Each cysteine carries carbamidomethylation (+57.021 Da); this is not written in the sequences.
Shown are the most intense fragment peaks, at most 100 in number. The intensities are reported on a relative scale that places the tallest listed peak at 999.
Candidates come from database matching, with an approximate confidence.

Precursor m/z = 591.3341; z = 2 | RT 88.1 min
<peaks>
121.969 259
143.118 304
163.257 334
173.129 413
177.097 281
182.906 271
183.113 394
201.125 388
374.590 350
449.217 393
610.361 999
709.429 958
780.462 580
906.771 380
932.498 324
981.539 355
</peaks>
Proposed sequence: LSSNAVSQITR[Label:13C(6)], fairly confident
PTMs: a heavy SILAC label on R11
Precursor mass error: +2.5 ppm
Bonds covered: 4 of 10
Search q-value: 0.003
Peak annotations:
| m/z | ion |
|---|---|
| 173.129 | a2 |
| 183.113 | b2-H2O |
| 201.125 | b2 |
| 610.361 | y5 |
| 709.429 | y6 |
| 780.462 | y7 |
| 981.539 | y9 |

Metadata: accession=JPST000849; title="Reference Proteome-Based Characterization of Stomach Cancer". The sample was obtained from Homo sapiens. Sample details: strain: SNU-5; material: cells; health: stomach cancer; fraction: fraction 7. The proteins were cleaved with trypsin. Acquisition details: instrument Q Exactive, fragmentation HCD.